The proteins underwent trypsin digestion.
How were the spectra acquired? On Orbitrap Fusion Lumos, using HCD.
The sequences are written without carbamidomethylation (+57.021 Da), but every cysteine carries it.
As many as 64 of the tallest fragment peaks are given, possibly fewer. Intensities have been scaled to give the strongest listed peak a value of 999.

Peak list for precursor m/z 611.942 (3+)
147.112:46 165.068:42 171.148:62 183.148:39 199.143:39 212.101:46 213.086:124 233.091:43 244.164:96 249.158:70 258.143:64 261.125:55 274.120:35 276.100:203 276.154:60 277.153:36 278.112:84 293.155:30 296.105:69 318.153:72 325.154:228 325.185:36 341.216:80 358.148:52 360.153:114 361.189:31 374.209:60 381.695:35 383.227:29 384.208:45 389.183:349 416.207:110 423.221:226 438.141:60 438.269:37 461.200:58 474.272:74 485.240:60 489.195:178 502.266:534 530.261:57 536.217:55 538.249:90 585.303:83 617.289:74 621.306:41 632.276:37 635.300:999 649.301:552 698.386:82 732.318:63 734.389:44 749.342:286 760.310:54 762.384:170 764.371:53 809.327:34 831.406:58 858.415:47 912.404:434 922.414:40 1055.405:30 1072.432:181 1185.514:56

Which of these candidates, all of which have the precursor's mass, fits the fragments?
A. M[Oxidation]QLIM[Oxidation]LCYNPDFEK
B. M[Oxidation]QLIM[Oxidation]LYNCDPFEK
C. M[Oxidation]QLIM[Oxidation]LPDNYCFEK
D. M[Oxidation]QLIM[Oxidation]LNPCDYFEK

A, that is, M[Oxidation]QLIM[Oxidation]LCYNPDFEK.

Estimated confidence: firm, 99%
Peak identities: y1 = 147.11, b2-CH4SO = 212.10, int(PD) = 213.09, y2-H2O = 258.14, int(IM[Oxidation]) = 261.13, int(LC) = 274.12, b2 = 276.10, y2 = 276.15, int(YN) = 278.11, y5++ = 318.15, b3-CH4SO = 325.19, int(PDF) = 360.15, a3 = 361.19, int(LIM[Oxidation]) = 374.21, b3 = 389.18, y3 = 423.22, int(CYN) = 438.14, b4-CH4SO = 438.27, a4 = 474.27, b4-NH3 = 485.24, int(PDFE) = 489.20, b4 = 502.27, y4 = 538.25, b5-CH4SO = 585.30, y5-H2O = 617.29, a5 = 621.31, b5-NH3 = 632.28, y5 = 635.30, b5 = 649.30, b6-CH4SO = 698.39, y6-NH3 = 732.32, a6 = 734.39, y6 = 749.34, b6 = 762.38, b7-CH4SO = 858.42, y7 = 912.40, b7 = 922.41, y8-NH3 = 1055.41, y8 = 1072.43, y9 = 1185.51